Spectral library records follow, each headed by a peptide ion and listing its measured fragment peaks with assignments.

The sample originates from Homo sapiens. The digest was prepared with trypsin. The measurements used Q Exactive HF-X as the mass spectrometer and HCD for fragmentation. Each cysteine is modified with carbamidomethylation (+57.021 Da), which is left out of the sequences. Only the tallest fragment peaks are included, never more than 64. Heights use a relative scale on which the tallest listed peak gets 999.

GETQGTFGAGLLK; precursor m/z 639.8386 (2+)
101.071	92	immonium Q
102.055	39	immonium E
119.082	183	?
120.081	172	immonium F
124.039	37	?
129.102	127	y1-H2O
130.086	107	y1-NH3
136.075	109	?
141.066	140	?
147.113	182	y1
157.098	35	?
159.076	237	a2
159.092	75	?
175.120	43	?
179.048	80	?
186.088	35	int(QG)
187.071	416	b2
195.076	72	?
212.103	113	int(TQ-H2O)
213.086	48	?
230.113	339	int(TQ)
252.098	45	?
260.196	153	y2
269.125	57	int(TQG-H2O)
270.108	167	b3-H2O
287.134	165	int(TQG)
288.118	94	b3
299.170	43	int(GAGL)
302.415	79	?
348.098	37	?
353.145	34	?
380.155	44	?
385.133	35	?
398.166	89	b4-H2O
430.301	157	y4
473.209	39	?
478.767	38	?
487.276	134	y10-H2O++
501.339	79	y5
502.270	32	?
507.273	41	?
507.763	78	?
529.285	42	?
537.801	89	y11-H2O++
538.292	35	y11-NH3++
558.363	353	y6
586.294	83	?
602.254	68	?
604.314	38	?
613.307	35	?
621.827	37	?
622.317	78	?
630.827	49	prec-H2O++
699.382	105	?
705.428	318	y7
806.476	232	y8
807.466	32	?
845.491	127	y9-H2O
846.476	37	y9-NH3
863.498	999	y9
879.421	52	?
974.537	170	y10-NH3
991.550	78	y10
1092.598	100	y11
Confidence in the match: 99%